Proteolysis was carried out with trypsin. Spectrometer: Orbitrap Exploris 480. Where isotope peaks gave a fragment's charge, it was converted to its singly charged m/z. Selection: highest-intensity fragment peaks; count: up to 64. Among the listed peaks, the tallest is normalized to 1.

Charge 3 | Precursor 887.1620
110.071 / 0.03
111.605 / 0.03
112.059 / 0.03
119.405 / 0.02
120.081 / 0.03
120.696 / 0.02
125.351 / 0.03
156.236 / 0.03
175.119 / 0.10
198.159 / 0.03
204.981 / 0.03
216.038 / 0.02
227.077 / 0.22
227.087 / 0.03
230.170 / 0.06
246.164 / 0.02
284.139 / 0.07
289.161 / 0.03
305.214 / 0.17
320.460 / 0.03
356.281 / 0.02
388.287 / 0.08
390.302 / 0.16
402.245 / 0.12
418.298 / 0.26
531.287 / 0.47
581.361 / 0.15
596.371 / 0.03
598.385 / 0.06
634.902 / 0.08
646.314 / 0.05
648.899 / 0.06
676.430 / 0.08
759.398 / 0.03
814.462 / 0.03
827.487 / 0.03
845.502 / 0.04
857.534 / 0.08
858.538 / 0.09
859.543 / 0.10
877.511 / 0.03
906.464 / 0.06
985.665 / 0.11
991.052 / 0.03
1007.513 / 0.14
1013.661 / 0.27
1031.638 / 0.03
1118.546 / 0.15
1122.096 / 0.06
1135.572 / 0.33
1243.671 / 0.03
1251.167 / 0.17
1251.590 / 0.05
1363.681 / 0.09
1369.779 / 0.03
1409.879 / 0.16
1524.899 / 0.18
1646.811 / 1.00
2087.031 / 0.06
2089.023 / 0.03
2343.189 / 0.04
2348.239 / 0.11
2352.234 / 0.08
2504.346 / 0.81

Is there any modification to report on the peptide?
Reportable modification: yes; a TMTpro tag on the N-terminus and a TMTpro tag on K3.

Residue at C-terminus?
R, that is, arginine.

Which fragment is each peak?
[(120.081, "imm(F)"), (175.119, "y1"), (284.139, "internal PW"), (289.161, "y3"), (305.214, "tag ion"), (390.302, "a1"), (402.245, "y4"), (418.298, "b1"), (531.287, "y5"), (581.361, "b2"), (596.371, "internal YK(+304.21)"), (646.314, "y6"), (648.899, "b5(2+)"), (759.398, "y7"), (877.511, "b9(2+)"), (906.464, "y8"), (985.665, "a3"), (1007.513, "y9"), (1013.661, "b3"), (1118.546, "y10-NH3"), (1135.572, "y10"), (1363.681, "y12"), (1409.879, "b6"), (1524.899, "b7"), (1646.811, "y14")]

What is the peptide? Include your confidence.
(+304.21)-IYK(+304.21)PWLDQTFIDELGGR (prob. 99%)

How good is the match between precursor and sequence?
The theoretical m/z is 887.1628, which gives an error of -0.9 ppm.

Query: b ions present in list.
b1, b2, b3, b5, b6, b7 and b9.

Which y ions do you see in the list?
y1, y3, y4, y5, y6, y7, y8, y9, y10, y12 and y14.

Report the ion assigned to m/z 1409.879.
mz=1409.879; ion=b6; description=the first 6 residues (IYKPWL), charge 1+